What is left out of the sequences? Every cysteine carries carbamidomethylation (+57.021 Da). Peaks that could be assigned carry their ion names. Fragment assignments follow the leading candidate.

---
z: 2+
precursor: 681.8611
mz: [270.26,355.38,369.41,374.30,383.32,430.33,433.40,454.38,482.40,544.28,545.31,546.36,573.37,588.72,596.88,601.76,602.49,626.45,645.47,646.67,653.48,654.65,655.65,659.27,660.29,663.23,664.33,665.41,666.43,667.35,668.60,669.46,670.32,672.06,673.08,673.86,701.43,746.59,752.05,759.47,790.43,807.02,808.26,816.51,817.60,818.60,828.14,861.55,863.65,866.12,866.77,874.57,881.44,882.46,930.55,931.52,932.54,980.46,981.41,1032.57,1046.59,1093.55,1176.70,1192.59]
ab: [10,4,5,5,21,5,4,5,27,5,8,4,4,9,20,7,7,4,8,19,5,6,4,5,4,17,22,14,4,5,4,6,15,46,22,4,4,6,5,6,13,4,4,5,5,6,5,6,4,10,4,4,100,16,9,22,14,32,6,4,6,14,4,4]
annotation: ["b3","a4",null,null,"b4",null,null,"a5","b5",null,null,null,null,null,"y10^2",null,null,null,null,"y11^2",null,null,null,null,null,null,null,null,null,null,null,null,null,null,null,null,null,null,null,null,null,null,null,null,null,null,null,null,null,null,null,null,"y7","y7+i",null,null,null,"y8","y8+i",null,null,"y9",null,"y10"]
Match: AVVIVPTEEDYK 90%
Modifications: none | Molecular formula: C62H99N13O21 | Calculated mass: 1361.7078 Da | Precursor mass error: -0.1 ppm | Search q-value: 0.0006 | Observed mass: 1361.708 Da | Order not shown by the fragments: P6-K12

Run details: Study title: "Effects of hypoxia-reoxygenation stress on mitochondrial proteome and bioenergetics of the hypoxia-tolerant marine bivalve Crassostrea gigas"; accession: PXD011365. Sample species: Magallana gigas. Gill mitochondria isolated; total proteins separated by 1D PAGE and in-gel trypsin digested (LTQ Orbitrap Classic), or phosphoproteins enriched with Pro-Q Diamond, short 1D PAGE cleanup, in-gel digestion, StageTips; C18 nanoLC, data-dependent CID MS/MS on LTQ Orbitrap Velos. Recorded for this sample: material: gill mitochondria; extract: phosphoprotein-enriched mitochondrial proteins. Digestion protease: trypsin. Fragment masses are of low resolution, good to about 0.5 m/z.